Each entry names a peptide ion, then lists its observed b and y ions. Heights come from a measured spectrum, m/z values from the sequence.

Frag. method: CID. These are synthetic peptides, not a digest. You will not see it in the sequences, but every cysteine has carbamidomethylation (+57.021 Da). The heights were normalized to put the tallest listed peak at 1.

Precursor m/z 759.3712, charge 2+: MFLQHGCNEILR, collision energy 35
```text
	279.116	0.17 = b2
	288.203	0.04 = y2
	357.673	0.01 = b6++
	392.200	0.10 = b3
	401.287	0.10 = y3
	499.745	0.33 = y8++
	520.259	0.04 = b4
	530.330	0.04 = y4
	559.231	0.03 = b9++
	563.775	0.06 = y9++
	615.773	0.02 = b10++
	620.317	0.43 = y10++
	644.373	0.09 = y5
	657.318	0.31 = b5
	672.315	0.03 = b11++
	693.851	0.22 = y11++
	714.339	0.11 = b6
	804.403	0.15 = y6
	861.425	1.00 = y7
	874.370	0.05 = b7
	988.413	0.03 = b8
	998.484	0.99 = y8
	1117.455	0.09 = b9
	1126.542	0.20 = y9
	1230.539	0.08 = b10
	1239.626	0.06 = y10
	1343.624	0.14 = b11
```

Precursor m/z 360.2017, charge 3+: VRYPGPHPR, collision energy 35
```text
	136.589	0.02 = y2++
	175.119	0.12 = y1
	205.119	0.03 = y3++
	253.645	0.36 = y4++
	256.177	0.06 = b2
	258.650	0.02 = b4++
	272.172	1.00 = y2
	282.156	0.02 = y5++
	287.161	0.09 = b5++
	330.682	0.12 = y6++
	335.687	0.09 = b6++
	404.217	0.20 = b7++
	409.231	0.32 = y3
	412.214	0.07 = y7++
	419.240	0.20 = b3
	490.265	0.11 = y8++
	506.283	0.22 = y4
	563.305	0.09 = y5
	573.314	0.58 = b5
	660.358	0.02 = y6
	670.367	0.04 = b6
```

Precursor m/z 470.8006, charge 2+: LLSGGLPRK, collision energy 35
```text
	147.113	0.01 = y1
	227.175	0.21 = b2
	285.690	0.02 = y5++
	314.207	0.07 = b3
	357.716	1.00 = y7++
	371.229	0.02 = b4
	397.748	0.03 = b8++
	400.267	0.21 = y3
	414.259	0.33 = y8++
	428.250	0.03 = b5
	513.351	0.06 = y4
	541.334	0.03 = b6
	570.372	0.10 = y5
	627.394	0.17 = y6
	714.426	0.92 = y7
	794.488	0.02 = b8
	827.510	0.02 = y8
```

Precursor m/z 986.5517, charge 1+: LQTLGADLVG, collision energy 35
```text
	456.282	0.02 = b4
	584.340	0.01 = b6
	644.361	0.03 = y7
	699.367	0.06 = b7
	745.409	0.07 = y8
	812.451	0.22 = b8
	911.520	1.00 = b9
```